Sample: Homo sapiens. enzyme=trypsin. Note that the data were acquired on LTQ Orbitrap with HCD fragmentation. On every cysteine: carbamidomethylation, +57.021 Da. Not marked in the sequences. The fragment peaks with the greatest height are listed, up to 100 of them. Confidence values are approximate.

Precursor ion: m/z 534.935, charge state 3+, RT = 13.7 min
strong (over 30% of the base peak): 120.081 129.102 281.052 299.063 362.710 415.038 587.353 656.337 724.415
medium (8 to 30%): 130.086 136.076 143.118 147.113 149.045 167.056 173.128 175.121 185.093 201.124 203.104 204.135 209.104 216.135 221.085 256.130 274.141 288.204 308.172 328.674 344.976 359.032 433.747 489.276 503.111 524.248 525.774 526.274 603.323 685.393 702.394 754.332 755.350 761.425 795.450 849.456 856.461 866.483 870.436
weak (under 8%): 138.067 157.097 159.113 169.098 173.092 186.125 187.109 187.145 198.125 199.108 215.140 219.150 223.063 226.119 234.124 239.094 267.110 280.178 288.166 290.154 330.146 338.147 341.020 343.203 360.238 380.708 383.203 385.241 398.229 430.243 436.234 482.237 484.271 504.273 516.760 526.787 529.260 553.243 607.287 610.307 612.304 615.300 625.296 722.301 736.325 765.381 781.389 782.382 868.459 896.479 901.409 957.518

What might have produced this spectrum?
HAVTDTEFVNEGKR (confident, 99%)

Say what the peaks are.
175.121 is y(1), 360.238 is y(3), 489.276 is y(4), 603.323 is y(5), 702.394 is y(6), 849.456 is y(7), 209.104 is b(2), 308.172 is b(3), 524.248 is b(5), 625.296 is b(6), 754.332 is b(7), 901.409 is b(8), 343.203 is y(3)-NH3, 607.287 is b(6)-H2O, 736.325 is b(7)-H2O, 280.178 is a(3), 529.260 is prec-NH3+++, 120.081 is immonium F

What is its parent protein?
Very large A-kinase anchor protein (CRYBG3, Q68DQ2), residues 499 to 512.

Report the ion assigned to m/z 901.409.
The ion at m/z 901.409 is b(8), corresponding to the first 8 residues (HAVTDTEF), charge 1+.